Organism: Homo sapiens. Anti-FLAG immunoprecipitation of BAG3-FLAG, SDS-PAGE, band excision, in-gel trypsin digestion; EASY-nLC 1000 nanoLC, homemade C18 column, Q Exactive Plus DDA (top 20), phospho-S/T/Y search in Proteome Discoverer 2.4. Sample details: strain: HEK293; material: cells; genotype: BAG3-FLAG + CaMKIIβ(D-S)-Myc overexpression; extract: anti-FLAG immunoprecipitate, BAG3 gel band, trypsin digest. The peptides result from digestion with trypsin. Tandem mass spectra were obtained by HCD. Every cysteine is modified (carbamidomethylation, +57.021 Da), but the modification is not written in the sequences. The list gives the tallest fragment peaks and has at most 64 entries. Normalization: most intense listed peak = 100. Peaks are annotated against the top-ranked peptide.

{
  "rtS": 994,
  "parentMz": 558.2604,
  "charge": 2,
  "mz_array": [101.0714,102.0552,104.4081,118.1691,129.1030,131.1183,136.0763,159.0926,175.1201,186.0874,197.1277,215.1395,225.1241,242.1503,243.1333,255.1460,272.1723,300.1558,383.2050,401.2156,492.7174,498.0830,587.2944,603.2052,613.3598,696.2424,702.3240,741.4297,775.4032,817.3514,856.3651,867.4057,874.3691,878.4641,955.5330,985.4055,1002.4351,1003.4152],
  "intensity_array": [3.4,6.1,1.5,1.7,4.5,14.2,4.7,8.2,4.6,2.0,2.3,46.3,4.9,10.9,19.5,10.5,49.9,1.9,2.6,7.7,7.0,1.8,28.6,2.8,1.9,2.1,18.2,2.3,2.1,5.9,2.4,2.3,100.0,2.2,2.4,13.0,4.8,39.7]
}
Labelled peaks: 175.1201 y1 +R; 272.1723 y2 +P; 401.2156 y3 +E; 587.2944 y4 +W; 702.3240 y5 +D; 817.3514 y6 +D; 874.3691 y7 +G; 1002.4351 y8 +Q; 242.1503 b2 +IQ; 255.1460 y2-NH3; 383.2050 y3-H2O; 856.3651 y7-H2O; 985.4055 y8-NH3; 492.7174 y8-H2O++; 225.1241 b2-NH3; 186.0874 internal QG; 101.0714 imm. Q; 102.0552 imm. E; 159.0926 imm. W
Likeliest peptide: IQGDDWEPR
Probability: 99%
PTMs: none; Molecular formula: C48H70N14O17; Theoretical neutral mass: 1114.5043 Da; Precursor error: +1.7 ppm; Explained intensity: 65%; Protein: BAG family molecular chaperone regulator 3 (BAG3, O95817); Position in protein: 250-258; Stretches of unproven order: none